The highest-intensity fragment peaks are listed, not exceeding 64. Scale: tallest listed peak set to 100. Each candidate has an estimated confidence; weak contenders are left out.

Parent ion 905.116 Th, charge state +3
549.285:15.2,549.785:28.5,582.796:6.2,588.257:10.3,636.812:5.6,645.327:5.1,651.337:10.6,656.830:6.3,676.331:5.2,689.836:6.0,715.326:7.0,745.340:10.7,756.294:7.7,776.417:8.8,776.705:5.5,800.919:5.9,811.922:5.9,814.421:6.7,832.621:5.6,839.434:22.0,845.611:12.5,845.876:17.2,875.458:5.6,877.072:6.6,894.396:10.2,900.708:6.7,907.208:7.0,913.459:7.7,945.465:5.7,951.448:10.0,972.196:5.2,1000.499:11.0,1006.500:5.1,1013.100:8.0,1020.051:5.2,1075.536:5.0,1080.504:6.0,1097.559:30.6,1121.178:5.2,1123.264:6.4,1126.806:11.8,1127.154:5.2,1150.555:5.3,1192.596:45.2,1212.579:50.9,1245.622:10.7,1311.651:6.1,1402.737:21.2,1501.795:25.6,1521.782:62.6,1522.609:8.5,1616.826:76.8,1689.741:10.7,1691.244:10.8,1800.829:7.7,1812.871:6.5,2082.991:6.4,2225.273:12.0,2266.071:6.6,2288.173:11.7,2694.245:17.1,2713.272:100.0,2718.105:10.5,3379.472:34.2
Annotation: 651.337 (y6); 814.421 (y7 +Y); 1000.499 (y9 +SV); 1097.559 (y10 +P); 549.285 (y10²⁺); 1212.579 (y11 +D); 1311.651 (y12 +V); 1521.782 (y14 +PL); 811.922 (y15²⁺ +T); 776.417 (b7); 1192.596 (b11); 645.327 (b12²⁺ +P); 1402.737 (b13 +L); 1501.795 (b14 +V); 1616.826 (b15 +D); 636.812 (b12-NH3²⁺); 2266.071 (b21-NH3)
Peptide: IDSIPHLNNSTPLVDPSVYGYGVQK
Confidence in the match: 0.90
Also possible: none
Monoisotopic mass: 2712.3759 Da | Backbone bonds with an ion: 10 of 24 | Protein's organism: Homo sapiens

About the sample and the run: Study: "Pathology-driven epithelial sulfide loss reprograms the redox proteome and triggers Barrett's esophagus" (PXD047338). The sample is from Homo sapiens. Experimental condition: material: esophageal biopsy. The digestion used trypsin. Instrument of acquisition: timsTOF Pro 2.